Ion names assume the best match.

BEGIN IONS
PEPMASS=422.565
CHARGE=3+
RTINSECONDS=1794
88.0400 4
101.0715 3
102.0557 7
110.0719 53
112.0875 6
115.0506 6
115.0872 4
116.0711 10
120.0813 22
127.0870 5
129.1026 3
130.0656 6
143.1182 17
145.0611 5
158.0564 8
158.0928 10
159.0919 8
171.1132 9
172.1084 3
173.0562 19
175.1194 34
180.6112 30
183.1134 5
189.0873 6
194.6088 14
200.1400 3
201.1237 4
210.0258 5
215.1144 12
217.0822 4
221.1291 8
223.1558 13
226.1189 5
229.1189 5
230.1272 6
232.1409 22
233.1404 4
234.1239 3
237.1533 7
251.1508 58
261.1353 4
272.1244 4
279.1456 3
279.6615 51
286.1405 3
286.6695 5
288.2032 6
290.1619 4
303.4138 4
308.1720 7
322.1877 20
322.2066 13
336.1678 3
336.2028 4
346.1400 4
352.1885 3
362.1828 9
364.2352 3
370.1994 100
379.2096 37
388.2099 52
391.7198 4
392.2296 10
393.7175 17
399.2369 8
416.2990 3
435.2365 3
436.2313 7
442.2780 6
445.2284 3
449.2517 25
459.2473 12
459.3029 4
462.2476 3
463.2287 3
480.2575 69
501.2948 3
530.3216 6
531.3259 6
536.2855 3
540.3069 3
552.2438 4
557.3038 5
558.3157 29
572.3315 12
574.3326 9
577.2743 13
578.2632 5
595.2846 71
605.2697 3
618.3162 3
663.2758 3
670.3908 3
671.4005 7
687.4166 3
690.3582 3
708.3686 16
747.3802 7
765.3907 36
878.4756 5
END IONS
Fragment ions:
175.12  y1
232.14  y2
379.21  y3
480.26  y4
595.28  y5
708.37  y6
765.39  y7
878.48  y8
251.15  b2
388.21  b3
194.61  b3^2
501.29  b4
558.32  b5
279.66  b5^2
671.40  b6
336.20  b6^2
393.72  b7^2
158.09  y1-NH3
215.11  y2-NH3
362.18  y3-NH3
462.25  y4-H2O
463.23  y4-NH3
577.27  y5-H2O
578.26  y5-NH3
690.36  y6-H2O
747.38  y7-H2O
233.14  b2-H2O
370.20  b3-H2O
540.31  b5-H2O
435.24  b8-H2O^2
223.16  a2
530.32  a5
143.12  internal LG-CO
171.11  internal LG
189.09  internal DT-CO
201.12  internal LD-CO
217.08  internal DT
229.12  internal LD
286.14  internal GLD
308.17  internal HLG
364.24  internal LHL
88.04  imm. D
110.07  imm. H
112.09  imm. R-NH3
120.08  imm. F
Leading candidate: HLHLGLDTFGR (confidence 0.99)
Formula: C57H88N18O15 | Theoretical neutral mass: 1264.6677 Da | Explained intensity: 70% | Backbone bonds with an ion: 9 of 10 | Residues the ladder does not order: H1-L2

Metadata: Biological source: Candidatus Nitrospira inopinata. The proteins were cleaved with trypsin. MS/MS on Q Exactive HF, fragmentation by HCD.